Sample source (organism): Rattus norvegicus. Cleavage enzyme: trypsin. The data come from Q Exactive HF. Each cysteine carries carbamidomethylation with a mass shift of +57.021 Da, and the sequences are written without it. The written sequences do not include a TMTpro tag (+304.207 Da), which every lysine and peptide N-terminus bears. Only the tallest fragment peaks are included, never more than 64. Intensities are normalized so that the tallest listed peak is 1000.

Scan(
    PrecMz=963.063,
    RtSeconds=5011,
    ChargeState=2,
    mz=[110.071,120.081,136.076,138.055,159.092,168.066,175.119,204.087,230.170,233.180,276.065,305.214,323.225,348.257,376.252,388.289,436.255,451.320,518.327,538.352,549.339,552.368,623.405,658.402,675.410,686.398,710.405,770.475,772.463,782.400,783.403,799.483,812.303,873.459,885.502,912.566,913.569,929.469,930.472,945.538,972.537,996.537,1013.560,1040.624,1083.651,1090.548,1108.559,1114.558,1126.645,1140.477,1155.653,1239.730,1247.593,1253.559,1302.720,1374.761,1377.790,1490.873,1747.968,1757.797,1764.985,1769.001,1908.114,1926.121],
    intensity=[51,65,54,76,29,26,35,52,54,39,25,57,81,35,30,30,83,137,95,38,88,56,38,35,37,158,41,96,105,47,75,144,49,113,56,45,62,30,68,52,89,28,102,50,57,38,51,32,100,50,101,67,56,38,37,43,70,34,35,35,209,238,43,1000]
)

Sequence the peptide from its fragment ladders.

The 2+ precursor at m/z 963.063 corresponds to a neutral mass of 1924.111 Da.

The y-ion series, read from the C-terminus, with a start of 19.018 (water plus a proton):
y1 451.320: +432.302 = K(+304.21)
y2 552.368: +101.048 = T
y3 623.405: +71.037 = A
y4 770.475: +147.070 = F
y5 885.502: +115.027 = D
y6 1013.560: +128.058 = Q
y7 1126.645: +113.085 = L/I
y8 1239.730: +113.085 = L/I
Mass difference, last y ion to MH+: 685.39 = a gap that this step does not resolve

In the b series, reading runs from the N-terminus and begins at a proton (1.007):
b1 436.255: +435.248 = M with the terminal +304.21
b2 549.339: +113.084 = L/I
b3 686.398: +137.059 = H
b4 799.483: +113.085 = L/I
b5 912.566: +113.083 = L/I
b6 1040.624: +128.058 = Q
b7 1155.653: +115.029 = D
b8 1302.720: +147.067 = F
(MH+ - H2O) less the final b ion: 604.39 = a gap that this step does not resolve

The sequence assigned to this spectrum is MLHLIQDFATK, and its computed mass is 1924.110 Da. The mass differences alone cannot distinguish L from I.

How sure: 99%
Labelled peaks:
  110.07 immonium H
  120.08 immonium F
  305.21 whole tag
  436.26 b1
  451.32 y1
  549.34 b2
  552.37 y2
  623.41 y3
  658.40 a3
  686.40 b3
  770.48 y4
  799.48 b4
  885.50 y5
  912.57 b5
  996.54 y6-NH3
  1013.56 y6
  1040.62 b6
  1126.65 y7
  1155.65 b7
  1239.73 y8
  1302.72 b8